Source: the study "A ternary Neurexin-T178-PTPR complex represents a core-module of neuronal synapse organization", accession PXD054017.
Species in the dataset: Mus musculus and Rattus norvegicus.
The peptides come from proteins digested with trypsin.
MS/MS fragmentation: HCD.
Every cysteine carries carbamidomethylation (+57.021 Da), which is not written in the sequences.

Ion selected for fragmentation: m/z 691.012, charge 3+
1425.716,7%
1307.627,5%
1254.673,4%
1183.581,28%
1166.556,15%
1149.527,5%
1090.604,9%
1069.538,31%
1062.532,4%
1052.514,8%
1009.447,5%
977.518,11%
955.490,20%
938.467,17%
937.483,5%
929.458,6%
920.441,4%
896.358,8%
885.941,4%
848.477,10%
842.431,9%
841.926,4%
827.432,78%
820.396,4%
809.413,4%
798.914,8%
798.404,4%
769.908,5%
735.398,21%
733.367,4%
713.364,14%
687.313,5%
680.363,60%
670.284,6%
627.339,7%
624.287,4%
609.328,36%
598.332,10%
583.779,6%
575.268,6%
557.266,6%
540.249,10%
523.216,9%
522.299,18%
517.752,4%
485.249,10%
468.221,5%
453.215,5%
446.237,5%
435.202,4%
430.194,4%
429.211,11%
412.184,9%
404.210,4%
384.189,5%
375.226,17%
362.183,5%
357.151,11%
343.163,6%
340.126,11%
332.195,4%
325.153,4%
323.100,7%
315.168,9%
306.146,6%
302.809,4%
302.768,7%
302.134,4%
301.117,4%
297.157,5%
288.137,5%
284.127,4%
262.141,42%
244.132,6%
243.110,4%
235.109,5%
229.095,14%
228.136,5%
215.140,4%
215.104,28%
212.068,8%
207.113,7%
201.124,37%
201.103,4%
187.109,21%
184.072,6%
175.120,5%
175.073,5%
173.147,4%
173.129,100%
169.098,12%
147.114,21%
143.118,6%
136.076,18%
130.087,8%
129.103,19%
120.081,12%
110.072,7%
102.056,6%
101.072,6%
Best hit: VDSSSGLGDYLELHIH[+15.9949]QGK
Confidence: 0.90
Modifications: oxidation on H16 | Formula: C89H139N25O32 | Matched intensity: 25% | Observed mass: 2070.014 Da | Order not shown by the fragments: V1-D2, S5-G6, G8-D9, Q17-G18
Annotation: b2 215.104 | y1 147.114 | a2 187.109 | y6 735.398 | y1-H2O 129.103 | Y immonium 136.076 | y12(2+) 713.364 | y8 977.518 | y5 598.332 | y4 485.249 | y7 848.477 | y3-NH3 315.168 | y15(2+) isotope 842.431 | y9 1090.604 | y1-NH3 130.087 | y10(2+) 627.339 | H immonium 110.072 | y12 1425.716 | internal GLGD 343.163 | Q immonium 101.072 | E immonium 102.056 | internal GLG 228.136 | y13(2+) 769.908 | y4-NH3 468.221 | y15(2+) 841.926 | b3-H2O 284.127 | b3 302.134 | y17-NH3(2+) 920.441 | y3 332.195